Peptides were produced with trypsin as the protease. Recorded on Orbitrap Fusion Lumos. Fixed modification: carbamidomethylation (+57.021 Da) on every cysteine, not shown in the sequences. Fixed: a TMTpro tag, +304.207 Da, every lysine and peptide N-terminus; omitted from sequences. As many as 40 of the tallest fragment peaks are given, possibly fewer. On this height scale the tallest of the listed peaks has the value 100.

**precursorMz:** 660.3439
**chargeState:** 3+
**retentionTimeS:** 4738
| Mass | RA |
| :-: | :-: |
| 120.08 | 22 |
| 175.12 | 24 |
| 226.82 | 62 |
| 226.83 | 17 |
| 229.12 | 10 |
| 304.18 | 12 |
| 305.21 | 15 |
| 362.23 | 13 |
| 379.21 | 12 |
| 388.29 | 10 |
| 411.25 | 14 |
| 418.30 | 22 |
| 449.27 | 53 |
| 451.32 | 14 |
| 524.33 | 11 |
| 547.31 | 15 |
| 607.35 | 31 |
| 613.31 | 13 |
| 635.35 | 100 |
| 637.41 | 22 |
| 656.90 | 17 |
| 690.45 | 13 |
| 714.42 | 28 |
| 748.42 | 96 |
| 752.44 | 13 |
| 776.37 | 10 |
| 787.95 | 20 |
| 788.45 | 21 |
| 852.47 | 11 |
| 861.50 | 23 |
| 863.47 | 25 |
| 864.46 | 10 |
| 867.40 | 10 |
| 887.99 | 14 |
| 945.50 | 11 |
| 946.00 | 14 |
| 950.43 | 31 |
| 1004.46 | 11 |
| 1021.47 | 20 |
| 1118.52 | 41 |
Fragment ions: 175.12 is y1 +R, 379.21 is y3 +GF, 613.31 is y5 +SF, 776.37 is y6 +Y, 950.43 is y8 +SS, 1021.47 is y9 +A, 1118.52 is y10 +P, 418.30 is b1 +I, 748.42 is b5, 861.50 is b6 +L, 120.08 is Imm-F, 305.21 is whole tag
Rank 1: IASGDLPASSYSFGFR [99%]
Modified residues: only the fixed ones; Chemical formula: C84[13C]7H136N20[15N]2O27; Share of listed intensity explained: 36%; Backbone bonds with an ion: 9 of 15; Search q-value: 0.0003; Observed mass: 1978.010 Da; Order not fixed by the main ion series: A2-D5, S12-F13, G14-F15